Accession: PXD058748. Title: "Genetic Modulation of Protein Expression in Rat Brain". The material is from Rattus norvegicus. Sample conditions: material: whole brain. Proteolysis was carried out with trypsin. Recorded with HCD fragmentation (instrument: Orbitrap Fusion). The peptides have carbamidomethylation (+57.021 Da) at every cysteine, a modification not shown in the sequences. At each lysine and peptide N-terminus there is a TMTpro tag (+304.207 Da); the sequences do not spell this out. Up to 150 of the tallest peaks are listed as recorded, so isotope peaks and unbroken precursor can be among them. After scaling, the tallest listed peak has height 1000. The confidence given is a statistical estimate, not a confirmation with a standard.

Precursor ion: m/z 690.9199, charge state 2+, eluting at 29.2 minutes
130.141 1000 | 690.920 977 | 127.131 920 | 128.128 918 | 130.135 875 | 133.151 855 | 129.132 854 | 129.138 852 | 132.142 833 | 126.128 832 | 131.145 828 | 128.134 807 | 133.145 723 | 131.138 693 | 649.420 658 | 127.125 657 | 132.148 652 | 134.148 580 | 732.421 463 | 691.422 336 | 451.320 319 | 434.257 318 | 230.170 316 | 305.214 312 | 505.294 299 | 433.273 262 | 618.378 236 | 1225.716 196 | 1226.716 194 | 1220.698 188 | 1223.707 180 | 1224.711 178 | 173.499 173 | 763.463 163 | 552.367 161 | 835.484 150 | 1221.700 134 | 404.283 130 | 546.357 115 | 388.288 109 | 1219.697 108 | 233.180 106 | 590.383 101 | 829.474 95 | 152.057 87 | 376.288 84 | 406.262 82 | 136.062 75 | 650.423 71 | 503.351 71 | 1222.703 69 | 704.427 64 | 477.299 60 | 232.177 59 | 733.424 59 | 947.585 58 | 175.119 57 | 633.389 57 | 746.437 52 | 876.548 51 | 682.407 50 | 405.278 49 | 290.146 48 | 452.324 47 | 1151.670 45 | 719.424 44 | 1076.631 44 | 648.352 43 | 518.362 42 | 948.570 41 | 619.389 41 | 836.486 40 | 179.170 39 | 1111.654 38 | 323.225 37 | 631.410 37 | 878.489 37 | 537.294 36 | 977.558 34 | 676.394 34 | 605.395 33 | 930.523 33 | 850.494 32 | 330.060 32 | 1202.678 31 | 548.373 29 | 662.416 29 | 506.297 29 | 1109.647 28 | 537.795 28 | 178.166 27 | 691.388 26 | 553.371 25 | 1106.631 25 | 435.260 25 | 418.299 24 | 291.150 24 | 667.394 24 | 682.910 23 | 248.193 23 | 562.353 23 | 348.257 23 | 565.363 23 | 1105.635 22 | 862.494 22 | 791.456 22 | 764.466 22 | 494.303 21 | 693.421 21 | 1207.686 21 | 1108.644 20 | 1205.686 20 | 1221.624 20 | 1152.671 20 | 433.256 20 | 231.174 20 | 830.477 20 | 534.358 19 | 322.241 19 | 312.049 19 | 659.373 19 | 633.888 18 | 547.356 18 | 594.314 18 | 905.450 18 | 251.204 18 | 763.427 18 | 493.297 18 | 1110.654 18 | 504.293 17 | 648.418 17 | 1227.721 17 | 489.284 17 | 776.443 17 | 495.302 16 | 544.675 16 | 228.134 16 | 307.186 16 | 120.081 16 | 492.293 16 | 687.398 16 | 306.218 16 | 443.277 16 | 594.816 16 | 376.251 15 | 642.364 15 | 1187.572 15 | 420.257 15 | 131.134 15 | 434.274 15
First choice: EALNPTK
Reliability: secure, 99%
PTMs: only the fixed ones
Theoretical neutral mass: 1379.8270 Da
Observed mass: 1379.825 Da
Peak assignments:
mz,ion
126.13,reporter ion
127.13,reporter ion
127.13,reporter ion
128.13,reporter ion
128.13,reporter ion
129.13,reporter ion
129.14,reporter ion
130.14,reporter ion
130.14,reporter ion
131.13,reporter ion
131.14,reporter ion
131.15,reporter ion
132.14,reporter ion
132.15,reporter ion
133.15,reporter ion
133.15,reporter ion
134.15,reporter ion
228.13,internal LN
305.21,cleaved tag
306.22,cleaved tag M+1
406.26,a1+
434.26,b1+
435.26,b1+ M+1
451.32,y1+
452.32,y1+ M+1
477.30,a2+
505.29,b2+
506.30,b2+ M+1
534.36,y2-H2O+
552.37,y2+
553.37,y2+ M+1
590.38,a3+
618.38,b3+
631.41,y3-H2O+
649.42,y3+
650.42,y3+ M+1
682.41,prec-NH3++
682.91,prec-NH3++ M+1
690.92,prec++
691.42,prec++ M+1
704.43,a4+
732.42,b4+
733.42,b4+ M+1
746.44,y4-NH3+
763.46,y4+
764.47,y4+ M+1
829.47,b5+
830.48,b5+ M+1
876.55,y5+
930.52,b6+
947.59,y6+